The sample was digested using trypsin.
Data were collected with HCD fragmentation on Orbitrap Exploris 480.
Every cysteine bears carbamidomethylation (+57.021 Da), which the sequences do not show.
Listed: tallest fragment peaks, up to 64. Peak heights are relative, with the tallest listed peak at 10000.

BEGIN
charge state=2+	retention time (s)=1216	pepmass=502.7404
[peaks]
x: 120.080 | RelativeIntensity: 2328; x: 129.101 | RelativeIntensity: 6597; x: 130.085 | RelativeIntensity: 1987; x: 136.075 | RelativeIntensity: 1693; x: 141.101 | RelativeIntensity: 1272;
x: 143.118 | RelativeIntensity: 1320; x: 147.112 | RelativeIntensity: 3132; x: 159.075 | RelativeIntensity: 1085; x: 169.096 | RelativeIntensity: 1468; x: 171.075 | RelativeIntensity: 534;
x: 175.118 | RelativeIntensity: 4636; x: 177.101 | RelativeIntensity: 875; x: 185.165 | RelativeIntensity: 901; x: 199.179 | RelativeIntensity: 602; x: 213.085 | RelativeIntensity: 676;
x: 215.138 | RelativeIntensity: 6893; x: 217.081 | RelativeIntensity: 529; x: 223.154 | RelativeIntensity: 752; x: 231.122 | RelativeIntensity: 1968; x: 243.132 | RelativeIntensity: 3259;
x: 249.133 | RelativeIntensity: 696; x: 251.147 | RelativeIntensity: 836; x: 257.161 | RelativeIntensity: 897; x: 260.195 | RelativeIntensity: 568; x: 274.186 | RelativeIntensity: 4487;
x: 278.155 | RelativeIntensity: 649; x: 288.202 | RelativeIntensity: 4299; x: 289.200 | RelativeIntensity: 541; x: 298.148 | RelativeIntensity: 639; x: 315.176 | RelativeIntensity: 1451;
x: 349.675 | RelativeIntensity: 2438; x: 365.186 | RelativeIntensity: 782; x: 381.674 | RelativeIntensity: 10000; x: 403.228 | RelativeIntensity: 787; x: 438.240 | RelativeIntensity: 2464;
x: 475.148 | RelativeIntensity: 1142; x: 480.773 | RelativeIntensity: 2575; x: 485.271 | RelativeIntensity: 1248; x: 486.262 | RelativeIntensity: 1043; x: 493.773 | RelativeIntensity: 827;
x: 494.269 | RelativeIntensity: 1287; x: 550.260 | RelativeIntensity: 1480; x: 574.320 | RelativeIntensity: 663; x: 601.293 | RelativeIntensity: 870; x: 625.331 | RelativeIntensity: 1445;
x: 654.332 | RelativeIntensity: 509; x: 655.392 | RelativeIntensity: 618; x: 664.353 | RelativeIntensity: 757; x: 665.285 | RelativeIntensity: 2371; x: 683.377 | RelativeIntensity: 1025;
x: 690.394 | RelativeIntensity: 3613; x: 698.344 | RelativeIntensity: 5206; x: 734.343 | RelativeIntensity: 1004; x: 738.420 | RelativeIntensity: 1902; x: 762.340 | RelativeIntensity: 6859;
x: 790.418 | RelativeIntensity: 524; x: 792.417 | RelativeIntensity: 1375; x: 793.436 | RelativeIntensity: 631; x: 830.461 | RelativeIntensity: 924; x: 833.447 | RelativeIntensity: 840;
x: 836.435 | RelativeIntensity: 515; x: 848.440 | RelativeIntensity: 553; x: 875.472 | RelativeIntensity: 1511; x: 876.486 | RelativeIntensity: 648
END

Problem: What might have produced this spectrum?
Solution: LEPDM(+15.99)DLR
Match confidence: secure
Runners-up: none in contention

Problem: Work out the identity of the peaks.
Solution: 175.118 [y1] | 288.202 [y2] | 403.228 [y3] | 550.260 [y4] | 665.285 [y5] | 762.340 [y6] | 381.674 [y6^2] | 243.132 [b2] | 486.262 [y4-CH4SO] | 601.293 [y5-CH4SO] | 698.344 [y6-CH4SO] | 349.675 [y6-CH4SO^2] | 215.138 [a2] | 475.148 [internal PDM(+15.99)D]